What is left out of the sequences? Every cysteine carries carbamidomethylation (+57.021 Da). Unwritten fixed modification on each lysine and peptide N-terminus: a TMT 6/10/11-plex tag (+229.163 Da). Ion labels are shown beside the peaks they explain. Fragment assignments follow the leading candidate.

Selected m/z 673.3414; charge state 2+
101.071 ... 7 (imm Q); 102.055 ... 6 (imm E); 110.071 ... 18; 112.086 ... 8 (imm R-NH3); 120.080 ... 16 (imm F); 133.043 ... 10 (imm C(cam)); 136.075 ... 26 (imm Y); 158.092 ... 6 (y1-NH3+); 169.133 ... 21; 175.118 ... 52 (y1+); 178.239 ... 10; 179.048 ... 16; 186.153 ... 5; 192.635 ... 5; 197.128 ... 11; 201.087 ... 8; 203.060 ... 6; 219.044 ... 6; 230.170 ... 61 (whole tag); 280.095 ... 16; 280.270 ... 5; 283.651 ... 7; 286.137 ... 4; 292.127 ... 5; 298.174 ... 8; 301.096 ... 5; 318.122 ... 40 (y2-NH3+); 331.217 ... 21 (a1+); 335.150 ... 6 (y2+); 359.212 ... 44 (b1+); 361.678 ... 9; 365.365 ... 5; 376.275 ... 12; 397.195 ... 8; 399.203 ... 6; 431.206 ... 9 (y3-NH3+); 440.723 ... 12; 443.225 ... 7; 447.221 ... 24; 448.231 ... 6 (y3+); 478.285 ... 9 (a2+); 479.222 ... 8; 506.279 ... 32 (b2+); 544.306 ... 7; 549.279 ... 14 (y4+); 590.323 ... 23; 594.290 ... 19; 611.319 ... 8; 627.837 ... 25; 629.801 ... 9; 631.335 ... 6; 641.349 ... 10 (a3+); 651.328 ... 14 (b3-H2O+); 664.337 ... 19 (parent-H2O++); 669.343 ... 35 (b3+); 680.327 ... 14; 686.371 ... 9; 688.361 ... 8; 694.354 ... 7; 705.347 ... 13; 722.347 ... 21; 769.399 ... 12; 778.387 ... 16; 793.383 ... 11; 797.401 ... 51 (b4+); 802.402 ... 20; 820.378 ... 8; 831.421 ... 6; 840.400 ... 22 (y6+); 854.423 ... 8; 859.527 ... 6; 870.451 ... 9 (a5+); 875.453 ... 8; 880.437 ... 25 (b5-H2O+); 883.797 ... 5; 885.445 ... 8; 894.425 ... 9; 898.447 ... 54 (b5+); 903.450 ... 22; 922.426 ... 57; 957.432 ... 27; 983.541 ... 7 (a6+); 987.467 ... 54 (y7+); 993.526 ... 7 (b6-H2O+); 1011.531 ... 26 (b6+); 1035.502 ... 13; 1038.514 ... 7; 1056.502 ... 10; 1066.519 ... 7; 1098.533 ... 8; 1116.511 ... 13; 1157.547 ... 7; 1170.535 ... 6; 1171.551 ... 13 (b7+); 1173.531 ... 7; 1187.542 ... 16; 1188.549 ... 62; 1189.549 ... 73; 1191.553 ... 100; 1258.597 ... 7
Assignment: EFYQTLCR (0.99)
Mods: only the fixed ones | Elemental formula: C57[13C]4H93N14[15N]O17S | Theoretical neutral mass: 1344.6699 Da | Share of listed intensity explained: 42% | Backbone bonds with an ion: 7 of 7 | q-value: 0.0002 | Protein match: Kynurenine formamidase (AFMID, A0ABI7ZWE5) | Position in protein: 229-236

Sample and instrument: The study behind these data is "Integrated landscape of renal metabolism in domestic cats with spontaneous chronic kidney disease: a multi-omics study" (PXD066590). Sample organism: Felis catus. Recorded for this sample: material: kidney medulla. Cleavage enzyme: trypsin. Instrument of acquisition: Orbitrap Fusion Lumos.